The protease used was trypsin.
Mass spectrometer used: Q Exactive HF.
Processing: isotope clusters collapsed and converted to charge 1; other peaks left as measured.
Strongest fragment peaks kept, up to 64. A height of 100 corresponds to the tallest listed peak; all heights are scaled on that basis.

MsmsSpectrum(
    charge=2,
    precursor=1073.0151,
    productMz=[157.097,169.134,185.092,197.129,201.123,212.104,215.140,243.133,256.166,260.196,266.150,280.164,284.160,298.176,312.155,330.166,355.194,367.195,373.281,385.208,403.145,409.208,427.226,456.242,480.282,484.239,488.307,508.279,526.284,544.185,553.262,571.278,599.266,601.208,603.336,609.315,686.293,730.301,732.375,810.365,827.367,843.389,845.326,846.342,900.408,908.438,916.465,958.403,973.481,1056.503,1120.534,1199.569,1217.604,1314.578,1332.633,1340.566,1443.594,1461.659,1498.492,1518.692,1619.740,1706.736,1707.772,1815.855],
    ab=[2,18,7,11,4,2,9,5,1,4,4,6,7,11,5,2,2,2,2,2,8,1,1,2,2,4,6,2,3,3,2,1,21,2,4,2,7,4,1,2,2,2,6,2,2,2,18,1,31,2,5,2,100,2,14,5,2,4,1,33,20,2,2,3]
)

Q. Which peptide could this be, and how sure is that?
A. ELSPVTGEDPFGPSEDDLIK
Match confidence: 99%
Alternative assignments: none in contention

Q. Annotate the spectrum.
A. 157.097 = int(SP-CO); 169.134 = int(PV-CO); 185.092 = int(SP); 197.129 = int(PV); 201.123 = int(LS); 215.140 = a2; 243.133 = b2; 260.196 = y2; 266.150 = int(SPV-H2O); 280.164 = int(LSP-H2O); 284.160 = int(SPV); 298.176 = int(LSP); 312.155 = b3-H2O; 330.166 = b3; 373.281 = y3; 385.208 = int(SPVT); 403.145 = int(TGED); 409.208 = b4-H2O; 427.226 = b4; 484.239 = int(PVTGE); 488.307 = y4; 508.279 = b5-H2O; 526.284 = b5; 544.185 = int(PSEDD); 599.266 = int(PVTGED); 603.336 = y5; 609.315 = y11++; 732.375 = y6; 810.365 = y15++; 908.438 = y17++; 916.465 = y8; 973.481 = y9; 1120.534 = y10; 1217.604 = y11; 1332.633 = y12; 1461.659 = y13; 1518.692 = y14; 1619.740 = y15; 1815.855 = y17

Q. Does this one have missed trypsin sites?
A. Zero missed sites.

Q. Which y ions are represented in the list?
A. y2, y3, y4, y5, y6, y8, y9, y10, y11, y12, y13, y14, y15 and y17.

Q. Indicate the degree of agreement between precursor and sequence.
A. Error -0.2 ppm vs. calculated m/z 1073.0153.